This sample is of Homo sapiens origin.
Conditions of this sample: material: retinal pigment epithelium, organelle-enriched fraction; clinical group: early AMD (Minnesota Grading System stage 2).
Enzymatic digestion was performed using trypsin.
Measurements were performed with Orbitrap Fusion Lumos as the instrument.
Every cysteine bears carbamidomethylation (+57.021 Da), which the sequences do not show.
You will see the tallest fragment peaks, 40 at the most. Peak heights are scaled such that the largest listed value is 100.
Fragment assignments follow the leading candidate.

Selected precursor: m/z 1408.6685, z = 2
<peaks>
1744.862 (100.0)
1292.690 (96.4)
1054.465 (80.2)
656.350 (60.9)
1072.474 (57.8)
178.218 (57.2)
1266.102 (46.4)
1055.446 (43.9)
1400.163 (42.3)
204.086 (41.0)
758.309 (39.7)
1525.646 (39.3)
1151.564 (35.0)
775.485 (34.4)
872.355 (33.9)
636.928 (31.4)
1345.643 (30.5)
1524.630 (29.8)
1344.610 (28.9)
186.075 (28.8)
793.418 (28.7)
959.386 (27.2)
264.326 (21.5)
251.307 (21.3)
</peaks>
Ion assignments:
656.35  y6
758.31  b7
793.42  y7
872.36  b8
959.39  b9
1054.47  b10-H2O
1055.45  b10-NH3
1072.47  b10
1266.10  y23++
1292.69  y12
1400.16  prec-NH3++
1744.86  y16
Best candidate: LGDHGYDNSLPSMHPFLAAHGPAFHK
Reliability: 90%
Other possibilities: none
Calculated monoisotopic mass: 2815.3289 Da
Error: -2.3 ppm
Share of listed intensity explained: 62%
Organism: Homo sapiens